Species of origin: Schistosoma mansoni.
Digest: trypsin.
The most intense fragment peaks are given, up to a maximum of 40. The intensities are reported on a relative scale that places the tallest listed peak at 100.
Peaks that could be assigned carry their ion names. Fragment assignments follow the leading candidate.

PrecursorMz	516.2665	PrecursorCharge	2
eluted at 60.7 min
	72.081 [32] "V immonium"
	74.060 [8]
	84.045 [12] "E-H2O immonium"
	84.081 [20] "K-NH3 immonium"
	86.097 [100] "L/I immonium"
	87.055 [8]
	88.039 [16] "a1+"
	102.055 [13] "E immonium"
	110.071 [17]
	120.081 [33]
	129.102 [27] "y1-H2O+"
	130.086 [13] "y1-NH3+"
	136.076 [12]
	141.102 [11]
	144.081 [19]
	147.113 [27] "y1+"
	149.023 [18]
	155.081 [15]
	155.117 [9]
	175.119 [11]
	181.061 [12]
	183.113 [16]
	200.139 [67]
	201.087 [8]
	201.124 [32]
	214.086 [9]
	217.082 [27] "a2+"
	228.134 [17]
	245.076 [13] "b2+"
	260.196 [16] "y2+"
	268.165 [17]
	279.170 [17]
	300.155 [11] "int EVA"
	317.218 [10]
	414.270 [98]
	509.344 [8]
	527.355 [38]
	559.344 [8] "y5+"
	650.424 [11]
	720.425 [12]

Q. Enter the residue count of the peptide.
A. 9 residues in total.

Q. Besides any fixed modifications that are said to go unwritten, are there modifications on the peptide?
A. No.

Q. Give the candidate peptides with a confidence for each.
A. DEEVAEVLK - secure

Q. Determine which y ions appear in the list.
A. y1, y2 and y5.

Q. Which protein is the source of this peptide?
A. Tropomyosin-2 (P42638), residues 40 to 48; number of other genes with the same peptide: 3.